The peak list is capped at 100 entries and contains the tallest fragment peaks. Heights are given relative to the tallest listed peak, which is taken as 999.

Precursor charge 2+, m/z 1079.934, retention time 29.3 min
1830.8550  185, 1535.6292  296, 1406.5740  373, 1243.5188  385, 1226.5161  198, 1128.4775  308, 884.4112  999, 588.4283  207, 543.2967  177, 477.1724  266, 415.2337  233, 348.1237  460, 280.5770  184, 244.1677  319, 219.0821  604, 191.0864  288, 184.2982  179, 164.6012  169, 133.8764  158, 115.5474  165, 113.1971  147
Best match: M[Oxidation]AEEFEYDDEPDEQGNPK
How sure: 0.99
PTMs: oxidation on M1
Elemental formula: C90H127N21O39S
Explained intensity: 78%
Cleavages seen: 11 of 17
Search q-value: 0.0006
Source protein: Cytochrome c1, heme protein, mitochondrial (CYT1, P07143)
Position in protein: 128-145
Organism: Saccharomyces cerevisiae
Specificity: one end was not made by the enzyme
Order not fixed by the main ion series: M1-A2, D9-E10, P11-E13, G15-N16, P17-K18
Ion assignments:
244.17 → y2
415.23 → y4
543.30 → y5
884.41 → y8
1128.48 → y10
1243.52 → y11
1406.57 → y12
1535.63 → y13
219.08 → b2
348.12 → b3
477.17 → b4
1226.52 → y11-NH3
191.09 → a2

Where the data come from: The biological source of the sample is Saccharomyces cerevisiae. The sample: material: mitochondria; genotype: fmp40 deletion; method: Orbitrap Exploris 480, DDA positive mode. Digestion protease: trypsin. Which fragmentation method? HCD.